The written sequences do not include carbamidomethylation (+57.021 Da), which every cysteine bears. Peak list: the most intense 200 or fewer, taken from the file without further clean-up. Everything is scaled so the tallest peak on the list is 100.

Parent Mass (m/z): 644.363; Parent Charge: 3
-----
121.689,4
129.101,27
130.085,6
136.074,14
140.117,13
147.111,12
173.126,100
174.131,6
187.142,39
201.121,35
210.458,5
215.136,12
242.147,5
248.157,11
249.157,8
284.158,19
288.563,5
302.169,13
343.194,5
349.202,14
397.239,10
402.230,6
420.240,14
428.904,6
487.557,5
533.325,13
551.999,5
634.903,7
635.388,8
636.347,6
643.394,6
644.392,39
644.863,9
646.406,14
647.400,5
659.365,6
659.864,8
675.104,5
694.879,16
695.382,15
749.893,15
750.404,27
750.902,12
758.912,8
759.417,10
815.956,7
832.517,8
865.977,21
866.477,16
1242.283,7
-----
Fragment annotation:
- 147.11: y1+ +K
- 248.16: y2+ +T
- 349.20: y3+ +T
- 420.24: y4+ +A
- 533.33: y5+ +L
- 646.41: y6+ +L
- 659.37: y13++
- 694.88: y14++ +A
- 758.91: y15++ +Q
- 865.98: y17++ +TI
- 201.12: b2+ +TV
- 302.17: b3+ +T
- 129.10: y1-H2O+
- 130.09: y1-NH3+
- 402.23: y4-H2O+
- 750.40: y15-NH3++
- 284.16: b3-H2O+
- 397.24: b4-H2O+
- 173.13: a2+
- 187.14: internal-TI-CO
- 215.14: internal-TI
- 242.15: internal-IQ
- 343.19: internal-TIQ
- 174.13: a2+ isotope
- 659.86: y13++ isotope
- 695.38: y14++ isotope
- 750.90: y15-NH3++ isotope
- 759.42: y15++ isotope
- 866.48: y17++ isotope
Top candidate: TVTIQAGGKDQSVLLATTK
Probability: 0.99
Modifications: none
Monoisotopic mass: 1930.0735 Da
Explained intensity: 73%
Bond coverage: 11 of 18
Precursor neutral mass: 1930.067 Da
Residues the ladder does not order: T1-V2, G7-V13

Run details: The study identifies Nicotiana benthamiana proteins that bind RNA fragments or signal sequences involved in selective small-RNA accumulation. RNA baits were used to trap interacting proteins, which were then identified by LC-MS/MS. The sample: organism: Nicotiana benthamiana. The digestion used trypsin. For these measurements the instrument was Orbitrap Exploris 480 and fragmentation was done by HCD.